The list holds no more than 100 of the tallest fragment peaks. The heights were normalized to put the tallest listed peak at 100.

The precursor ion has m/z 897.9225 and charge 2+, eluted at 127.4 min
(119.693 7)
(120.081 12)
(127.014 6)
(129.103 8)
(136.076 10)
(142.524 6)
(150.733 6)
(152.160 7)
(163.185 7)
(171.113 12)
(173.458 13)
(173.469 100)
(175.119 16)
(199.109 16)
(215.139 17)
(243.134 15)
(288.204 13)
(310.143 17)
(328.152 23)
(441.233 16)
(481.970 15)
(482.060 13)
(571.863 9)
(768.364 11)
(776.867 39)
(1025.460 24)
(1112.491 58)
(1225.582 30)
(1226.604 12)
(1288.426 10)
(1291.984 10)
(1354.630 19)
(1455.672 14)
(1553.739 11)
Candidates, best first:
#1 IEPTELSENC[Carboxymethyl]FWLR | almost certain
Modifications: carboxymethylation on C10
Formula: C80H119N19O26S
Explained intensity: 59%
Protein's organism: Homo sapiens
Residues the ladder does not order: I1-E2, E8-W12
Annotation: 175.119 y(1), 288.204 y(2), 1025.460 y(7), 1112.491 y(8), 1225.582 y(9), 1354.630 y(10), 1455.672 y(11), 776.867 y(12)^2+, 243.134 b(2), 441.233 b(4), 768.364 y(12)-17^2+, 215.139 a(2), 171.113 int. PT-28, 199.109 int. PT, 310.143 int. EPT-18, 328.152 int. EPT, 120.081 immonium F

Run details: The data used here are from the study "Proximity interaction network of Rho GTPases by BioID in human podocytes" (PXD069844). In terms of species, the sample is from Homo sapiens. Doxycycline-induced BirA-Rho GTPase, 50 uM biotin 16 h, RIPA lysis, streptavidin pulldown, gel stacking band, trypsin digestion, nanoLC 3 h gradient, Orbitrap Fusion HCD, Mascot search. Conditions of this sample: material: immortalized podocytes, streptavidin pulldown; treatment: BioID bait Cdc42; genotype: wild type. The digestion used trypsin. Recorded on Orbitrap Fusion.